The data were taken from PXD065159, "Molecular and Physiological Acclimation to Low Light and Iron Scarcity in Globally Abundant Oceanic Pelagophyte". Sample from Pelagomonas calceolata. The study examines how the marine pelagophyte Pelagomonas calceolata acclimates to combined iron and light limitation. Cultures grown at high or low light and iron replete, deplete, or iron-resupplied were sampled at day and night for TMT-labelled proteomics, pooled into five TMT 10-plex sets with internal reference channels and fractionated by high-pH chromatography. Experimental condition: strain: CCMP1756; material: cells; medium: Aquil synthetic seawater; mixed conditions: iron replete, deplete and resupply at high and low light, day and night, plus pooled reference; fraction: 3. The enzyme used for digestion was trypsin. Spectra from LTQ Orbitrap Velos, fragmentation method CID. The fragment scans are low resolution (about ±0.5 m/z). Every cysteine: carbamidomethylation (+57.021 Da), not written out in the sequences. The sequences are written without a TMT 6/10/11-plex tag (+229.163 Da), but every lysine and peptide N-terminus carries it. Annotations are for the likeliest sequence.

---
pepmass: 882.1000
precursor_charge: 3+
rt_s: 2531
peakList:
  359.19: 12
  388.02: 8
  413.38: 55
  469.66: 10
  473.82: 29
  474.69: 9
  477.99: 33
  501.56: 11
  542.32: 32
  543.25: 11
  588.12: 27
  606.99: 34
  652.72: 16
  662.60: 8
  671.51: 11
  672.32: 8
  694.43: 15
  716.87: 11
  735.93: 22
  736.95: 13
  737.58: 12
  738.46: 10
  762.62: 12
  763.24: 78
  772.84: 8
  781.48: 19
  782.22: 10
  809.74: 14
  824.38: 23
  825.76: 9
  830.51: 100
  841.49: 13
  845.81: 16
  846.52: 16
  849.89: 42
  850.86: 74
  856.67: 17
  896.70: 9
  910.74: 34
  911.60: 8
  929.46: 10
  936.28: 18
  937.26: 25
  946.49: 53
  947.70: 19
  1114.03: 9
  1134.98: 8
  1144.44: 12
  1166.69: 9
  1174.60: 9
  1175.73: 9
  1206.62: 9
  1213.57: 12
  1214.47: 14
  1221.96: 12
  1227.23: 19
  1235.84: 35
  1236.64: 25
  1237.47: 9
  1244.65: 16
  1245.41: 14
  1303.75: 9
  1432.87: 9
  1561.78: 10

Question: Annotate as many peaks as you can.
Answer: y7++ (413.38) | b7+ (946.49) | y14++ (849.89) | b20++ (1235.84) | y10++ (606.99) | b14++ (910.74) | y8++ (477.99) | y9++ (542.32) | b7++ (473.82) | b9++ (588.12) | b20+++ (824.38) | y12++ (735.93) | b12++ or b19+++ (781.48) | y16++ (936.28) | b10++ (652.72) | b13++ (845.81) | b1+ (359.19) | b11++ (716.87) | y11++ (671.51) | y4+ (501.56) | b12+ (1561.78) | b7-NH3+ (929.46) | b9+ (1174.60) | b10+ (1303.75) | b5++ (388.02)

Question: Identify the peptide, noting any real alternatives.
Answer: EAGMRGDVEEEEEEAPRVVQR
Match confidence: confident